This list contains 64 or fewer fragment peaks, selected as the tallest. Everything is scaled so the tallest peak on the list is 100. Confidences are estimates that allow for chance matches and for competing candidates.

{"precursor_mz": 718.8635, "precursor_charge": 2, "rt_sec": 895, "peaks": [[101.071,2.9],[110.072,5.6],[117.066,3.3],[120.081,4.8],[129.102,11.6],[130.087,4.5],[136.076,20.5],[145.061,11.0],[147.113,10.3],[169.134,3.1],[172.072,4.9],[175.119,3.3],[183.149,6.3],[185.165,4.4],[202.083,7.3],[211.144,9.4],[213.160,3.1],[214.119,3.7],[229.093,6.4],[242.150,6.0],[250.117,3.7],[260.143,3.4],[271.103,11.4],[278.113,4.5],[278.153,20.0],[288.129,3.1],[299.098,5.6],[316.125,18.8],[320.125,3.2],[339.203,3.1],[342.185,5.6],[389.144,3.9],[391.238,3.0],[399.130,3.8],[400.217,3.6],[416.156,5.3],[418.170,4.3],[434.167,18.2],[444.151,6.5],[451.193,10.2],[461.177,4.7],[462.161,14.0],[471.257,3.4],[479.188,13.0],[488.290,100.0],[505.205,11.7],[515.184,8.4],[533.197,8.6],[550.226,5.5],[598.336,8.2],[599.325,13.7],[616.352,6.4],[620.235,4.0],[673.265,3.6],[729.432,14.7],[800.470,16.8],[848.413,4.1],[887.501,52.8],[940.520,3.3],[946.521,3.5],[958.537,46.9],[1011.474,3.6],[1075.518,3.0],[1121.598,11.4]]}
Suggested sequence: SGGNYASALQPIMK
Confidence: 99%
Modifications: none
Calculated mass: 1435.7129 Da
Share of listed intensity explained: 79%
Cleavages seen: 12 of 13
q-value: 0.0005
Measured neutral mass: 1435.712 Da
Order taken from the database: S1-G2
What each peak is: y1 = 147.113, y2 = 278.153, y3 = 391.238, y4 = 488.290, y5 = 616.352, y6 = 729.432, y7 = 800.470, y8 = 887.501, y9 = 958.537, y10 = 1121.598, b2 = 145.061, b3 = 202.083, b4 = 316.125, b5 = 479.188, b6 = 550.226, y1-H2O = 129.102, y1-NH3 = 130.087, y2-H2O = 260.143, y5-NH3 = 599.325, y9-H2O = 940.520, b4-NH3 = 299.098, b5-H2O = 461.177, b5-NH3 = 462.161, b6-NH3 = 533.197, b7-NH3 = 620.235, a2 = 117.066, a4 = 288.129, a5 = 451.193, int GN = 172.072, int PI-CO = 183.149, int PI = 211.144, int GGN = 229.093, int LQ = 242.150, int NY-CO = 250.117, int NY = 278.113, int LQP = 339.203, int PIM = 342.185, int SALQ = 400.217, imm. Q = 101.071, imm. Y = 136.076

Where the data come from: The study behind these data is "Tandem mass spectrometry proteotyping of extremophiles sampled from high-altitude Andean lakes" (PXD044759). The protease used was trypsin. The experiment used Q Exactive HF as its mass spectrometer.